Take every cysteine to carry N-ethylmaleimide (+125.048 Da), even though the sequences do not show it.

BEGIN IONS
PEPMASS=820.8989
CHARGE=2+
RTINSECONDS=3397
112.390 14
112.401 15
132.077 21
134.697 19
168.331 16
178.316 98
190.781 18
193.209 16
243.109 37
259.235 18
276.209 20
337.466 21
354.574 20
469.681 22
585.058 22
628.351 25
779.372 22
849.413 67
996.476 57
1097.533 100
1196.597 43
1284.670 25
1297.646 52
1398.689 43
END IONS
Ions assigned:
243.109: b2
849.413: y7
996.476: y8
1097.533: y9
1196.597: y10
1297.646: y11
1398.689: y12
Proposed peptide: NQTTVTFPVYEGER - 0.90
Modified residues: none; Molecular formula: C72H109N19O25; Theoretical neutral mass: 1639.7842 Da; Precursor error: -0.6 ppm; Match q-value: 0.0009; Cleavage: one end was not made by the enzyme

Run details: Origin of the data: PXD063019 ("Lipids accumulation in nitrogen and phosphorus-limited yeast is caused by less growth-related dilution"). The study covers Yarrowia lipolytica and Rhodotorula toruloides. Sample details: strain: IFO0880; material: cells; method: label-free data-dependent acquisition, Orbitrap Fusion Lumos. Proteolysis was carried out with trypsin. The spectra were recorded with HCD fragmentation.